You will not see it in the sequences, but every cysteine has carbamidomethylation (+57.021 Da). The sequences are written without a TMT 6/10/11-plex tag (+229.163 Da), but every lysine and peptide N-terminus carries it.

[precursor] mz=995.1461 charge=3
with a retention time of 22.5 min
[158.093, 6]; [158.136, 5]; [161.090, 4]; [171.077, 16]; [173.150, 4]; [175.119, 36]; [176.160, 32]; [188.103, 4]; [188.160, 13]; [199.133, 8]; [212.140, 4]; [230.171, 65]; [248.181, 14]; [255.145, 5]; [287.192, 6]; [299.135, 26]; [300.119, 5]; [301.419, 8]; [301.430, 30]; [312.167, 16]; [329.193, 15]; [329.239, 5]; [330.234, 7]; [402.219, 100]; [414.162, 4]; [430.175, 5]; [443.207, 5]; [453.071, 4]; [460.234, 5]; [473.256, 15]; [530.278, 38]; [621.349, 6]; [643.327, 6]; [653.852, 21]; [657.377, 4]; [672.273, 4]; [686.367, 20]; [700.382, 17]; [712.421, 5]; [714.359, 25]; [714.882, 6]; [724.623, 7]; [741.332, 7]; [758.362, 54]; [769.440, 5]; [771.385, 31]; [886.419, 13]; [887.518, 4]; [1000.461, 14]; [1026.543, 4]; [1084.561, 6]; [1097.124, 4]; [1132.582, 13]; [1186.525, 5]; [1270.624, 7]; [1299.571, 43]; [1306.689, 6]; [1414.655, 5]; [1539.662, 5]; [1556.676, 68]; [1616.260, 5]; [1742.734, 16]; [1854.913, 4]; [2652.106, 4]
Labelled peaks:
175.12	y1 +R
329.19	y3 +GP
460.23	y4 +M
758.36	y7 +P[+15.9949]GQ
886.42	y9 +GA
1000.46	y10 +N
1186.53	y12 +GE
1299.57	y13 +P[+15.9949]
1556.68	y16 +P[+15.9949]GS
1742.73	y18 +GE
287.19	b1 +G
402.22	b2 +D
473.26	b3 +A
530.28	b4 +G
643.33	b5 +P[+15.9949]
714.36	b6 +A
771.39	b7 +G
621.35	b9 2+ +P[+15.9949]K
1854.91	b16
158.09	y1-NH3
255.15	y2-NH3
312.17	y3-NH3
443.21	y4-NH3
741.33	y7-NH3
1539.66	y16-NH3
686.37	a6
171.08	internal GP[+15.9949]
299.14	internal P[+15.9949]GQ
300.12	internal GEP[+15.9949]
414.16	internal P[+15.9949]GEN
430.18	internal P[+15.9949]GQM
657.38	internal P[+15.9949]KGE
712.42	internal P[+15.9949]AGP[+15.9949]K
769.44	internal P[+15.9949]AGP[+15.9949]KG
230.17	whole tag
Possible sequences:
1. GDAGP[+15.9949]AGP[+15.9949]KGEP[+15.9949]GSP[+15.9949]GENGAP[+15.9949]GQMGPR | 0.75
Measured neutral mass: 2982.416 Da

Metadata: The biological source of the sample is Mus musculus. Recorded for this sample: run type: fraction series; material: hippocampus; time: 12 months of age; extract: RIPA-insoluble fraction (8 M urea, 2% SDS); tmt mix: wild type and N40K transgenic; fraction: 25. Digestion enzyme: trypsin. Peptides were fragmented with HCD and the spectra were recorded on Q Exactive HF.